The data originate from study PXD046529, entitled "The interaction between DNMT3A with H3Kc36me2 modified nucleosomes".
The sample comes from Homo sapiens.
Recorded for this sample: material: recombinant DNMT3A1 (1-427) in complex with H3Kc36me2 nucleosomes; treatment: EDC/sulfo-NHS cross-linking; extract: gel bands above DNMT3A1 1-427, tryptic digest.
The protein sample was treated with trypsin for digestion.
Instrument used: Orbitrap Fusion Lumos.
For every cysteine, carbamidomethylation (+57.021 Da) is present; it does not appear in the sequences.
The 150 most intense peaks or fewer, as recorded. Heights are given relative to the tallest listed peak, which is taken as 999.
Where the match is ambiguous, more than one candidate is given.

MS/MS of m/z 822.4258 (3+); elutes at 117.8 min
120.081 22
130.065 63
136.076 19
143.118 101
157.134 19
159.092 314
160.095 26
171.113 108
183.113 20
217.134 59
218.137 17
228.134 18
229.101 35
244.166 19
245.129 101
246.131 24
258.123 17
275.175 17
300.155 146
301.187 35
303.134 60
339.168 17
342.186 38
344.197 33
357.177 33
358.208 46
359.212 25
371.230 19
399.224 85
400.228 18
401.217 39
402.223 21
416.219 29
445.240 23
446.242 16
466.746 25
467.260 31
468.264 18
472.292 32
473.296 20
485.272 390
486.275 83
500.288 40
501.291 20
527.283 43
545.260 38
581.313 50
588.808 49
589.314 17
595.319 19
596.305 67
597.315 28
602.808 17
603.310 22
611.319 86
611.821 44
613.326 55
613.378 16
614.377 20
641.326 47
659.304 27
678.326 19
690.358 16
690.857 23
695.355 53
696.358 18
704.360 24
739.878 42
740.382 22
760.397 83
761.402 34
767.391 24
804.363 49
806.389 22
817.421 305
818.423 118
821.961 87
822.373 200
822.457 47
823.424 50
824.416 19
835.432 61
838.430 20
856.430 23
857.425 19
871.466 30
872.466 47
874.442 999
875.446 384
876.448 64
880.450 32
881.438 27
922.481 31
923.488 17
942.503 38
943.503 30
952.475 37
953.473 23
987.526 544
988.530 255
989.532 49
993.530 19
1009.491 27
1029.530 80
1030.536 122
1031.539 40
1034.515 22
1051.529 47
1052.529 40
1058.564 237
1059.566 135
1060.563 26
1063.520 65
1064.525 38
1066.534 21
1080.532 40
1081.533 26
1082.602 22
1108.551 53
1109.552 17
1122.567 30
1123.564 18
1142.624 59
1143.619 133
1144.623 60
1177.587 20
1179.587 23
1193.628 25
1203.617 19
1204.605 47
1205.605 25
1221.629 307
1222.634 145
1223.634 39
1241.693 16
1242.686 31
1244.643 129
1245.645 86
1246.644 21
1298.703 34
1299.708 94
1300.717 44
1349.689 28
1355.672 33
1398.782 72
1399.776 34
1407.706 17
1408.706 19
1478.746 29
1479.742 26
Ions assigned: 244.166 is y_2 +PK; 301.187 is y_3 +G; 485.272 is y_5 +PS; 613.326 is y_6 +Q; 760.397 is y_7 +F; 817.421 is y_8 +G; 874.442 is y_9 +G; 987.526 is y_10 +L; 1058.564 is y_11 +A; 1244.643 is y_12 +W; 1355.672 is y_13 +E(-h2o); 171.113 is b_2 +AV; 300.155 is b_3 +E; 399.224 is b_4 +V; 527.283 is b_5 +Q; 641.326 is b_6 +N; 1221.629 is b_11; 611.319 is b_11^2; 1407.706 is b_12 +W; 704.360 is b_12^2; 1478.746 is b_13 +A; 739.878 is b_13^2; 467.260 is y_5-H2O; 595.319 is y_6-H2O; 596.305 is y_6-NH3; 856.430 is y_9-H2O; 1203.617 is b_11-H2O; 1204.605 is b_11-NH3; 602.808 is b_11-NH3^2; 695.355 is b_12-H2O^2; 143.118 is a_2; 371.230 is a_4; 1193.628 is a_11; 228.134 is internal VQ; 229.101 is internal PM; 258.123 is internal WA; 339.168 is internal PSGP; 342.186 is internal PMI; 357.177 is internal EVQ; 120.081 is immonium F; 159.092 is immonium W; 160.095 is immonium W isotope; 400.228 is b_4 isotope; 468.264 is y_5-H2O isotope; 486.275 is y_5 isotope; 603.310 is b_11-NH3^2 isotope; 611.821 is b_11^2 isotope; 740.382 is b_13^2 isotope; 761.402 is y_7 isotope; 818.423 is y_8 isotope; 875.446 is y_9 isotope; 876.448 is y_9 2nd isotope; 988.530 is y_10 isotope; 989.532 is y_10 2nd isotope; 1059.566 is y_11 isotope; 1060.563 is y_11 2nd isotope; 1205.605 is b_11-NH3 isotope; 1222.634 is b_11 isotope; 1223.634 is b_11 2nd isotope; 1245.645 is y_12 isotope; 1246.644 is y_12 2nd isotope; 1408.706 is b_12 isotope; 1479.742 is b_13 isotope
Candidate sequences: {"AVEVQNKPMIE(-h2o)WALGGFQPSGPK": "probable, 85%", "anything else": "outside chance, 15%"}
PTMs: dehydration on E11
Elemental formula: C113H173N29O31S
Explained intensity: 65%
Backbone bonds with an ion: 16 of 22
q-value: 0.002
Source protein: DNA (cytosine-5)-methyltransferase 3A (DNMT3A, Q9Y6K1)
Species: Homo sapiens
Precursor neutral mass: 2464.256 Da